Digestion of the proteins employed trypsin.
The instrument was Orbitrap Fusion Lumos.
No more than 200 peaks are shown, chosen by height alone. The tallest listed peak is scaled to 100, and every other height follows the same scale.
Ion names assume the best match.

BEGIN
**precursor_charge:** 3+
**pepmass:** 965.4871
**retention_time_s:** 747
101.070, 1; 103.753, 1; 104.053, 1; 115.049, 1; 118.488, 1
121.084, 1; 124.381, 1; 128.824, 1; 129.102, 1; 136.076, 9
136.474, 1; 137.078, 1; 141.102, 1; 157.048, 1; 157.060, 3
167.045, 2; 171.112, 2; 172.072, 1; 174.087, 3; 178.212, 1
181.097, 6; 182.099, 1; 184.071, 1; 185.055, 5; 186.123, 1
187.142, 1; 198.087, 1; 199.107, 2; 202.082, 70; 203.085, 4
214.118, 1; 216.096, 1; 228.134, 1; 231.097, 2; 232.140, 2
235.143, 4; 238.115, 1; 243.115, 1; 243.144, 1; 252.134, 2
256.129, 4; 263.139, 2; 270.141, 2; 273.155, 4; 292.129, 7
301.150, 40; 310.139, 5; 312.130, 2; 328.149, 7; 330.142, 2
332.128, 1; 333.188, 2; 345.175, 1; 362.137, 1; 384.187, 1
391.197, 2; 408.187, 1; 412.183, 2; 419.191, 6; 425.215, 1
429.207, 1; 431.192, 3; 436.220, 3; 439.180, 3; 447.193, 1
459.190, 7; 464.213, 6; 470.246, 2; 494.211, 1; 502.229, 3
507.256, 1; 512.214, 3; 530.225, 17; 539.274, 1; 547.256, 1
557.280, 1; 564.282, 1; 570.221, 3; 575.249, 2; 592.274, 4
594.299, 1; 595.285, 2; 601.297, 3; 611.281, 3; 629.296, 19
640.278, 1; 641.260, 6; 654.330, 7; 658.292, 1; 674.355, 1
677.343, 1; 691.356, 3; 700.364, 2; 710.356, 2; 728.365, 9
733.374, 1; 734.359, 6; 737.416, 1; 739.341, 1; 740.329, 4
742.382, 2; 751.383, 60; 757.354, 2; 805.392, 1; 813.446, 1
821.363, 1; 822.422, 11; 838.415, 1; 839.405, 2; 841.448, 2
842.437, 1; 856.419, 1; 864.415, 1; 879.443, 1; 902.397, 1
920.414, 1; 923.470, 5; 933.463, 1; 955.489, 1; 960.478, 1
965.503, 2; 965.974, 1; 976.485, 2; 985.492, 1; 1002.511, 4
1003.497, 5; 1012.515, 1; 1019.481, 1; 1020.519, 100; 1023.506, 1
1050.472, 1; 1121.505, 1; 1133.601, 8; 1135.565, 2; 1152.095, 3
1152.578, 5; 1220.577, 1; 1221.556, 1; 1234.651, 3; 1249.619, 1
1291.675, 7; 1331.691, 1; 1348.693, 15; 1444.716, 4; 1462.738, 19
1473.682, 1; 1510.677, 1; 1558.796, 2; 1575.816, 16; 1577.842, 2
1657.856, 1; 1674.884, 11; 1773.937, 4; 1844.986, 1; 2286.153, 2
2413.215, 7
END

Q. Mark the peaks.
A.
232.14	y2
333.19	y3
470.25	y4
557.28	y5
654.33	y6
751.38	y7
822.42	y8
923.47	y9
1020.52	y10
1133.60	y11
1234.65	y12
1291.68	y13
1348.69	y14
1462.74	y15
1575.82	y16
1674.88	y17
1773.94	y18
1844.99	y19
1152.10	y23 2+
202.08	b2
301.15	b3
464.21	b4
592.27	b5
539.27	y5-H2O
270.14	y5-H2O 2+
733.37	y7-H2O
734.36	y7-NH3
805.39	y8-NH3
1002.51	y10-H2O
1003.50	y10-NH3
1444.72	y15-H2O
1558.80	y16-NH3
1657.86	y17-NH3
2286.15	y23-NH3
2413.22	y24-H2O
184.07	b2-H2O
185.06	b2-NH3
575.25	b5-NH3
902.40	b8-NH3
174.09	a2
273.16	a3
436.22	a4
115.05	internal-GG
171.11	internal-AV
172.07	internal-NG
181.10	internal-PT-H2O
186.12	internal-NV-CO
198.09	internal-GGT-H2O
199.11	internal-PT
203.09	internal-MA
214.12	internal-NV
216.10	internal-GGT
228.13	internal-LN
231.10	internal-TE
235.14	internal-VY-CO
263.14	internal-VY
292.13	internal-YQ
310.14	internal-PTE-H2O
328.15	internal-PTE
330.14	internal-NGGT
332.13	internal-EMA
362.14	internal-TEM
391.20	internal-VYQ
431.19	internal-EMAV
459.19	internal-PTEM
530.23	internal-PTEMA
629.30	internal-PTEMAV
101.07	imm Q
104.05	imm M
136.08	imm Y
137.08	imm Y isotope
182.10	internal-PT-H2O isotope

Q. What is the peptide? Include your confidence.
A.
#1 SNVYQPTEMAVVLNGGTIPTAPPSHTGR (prob. 99%)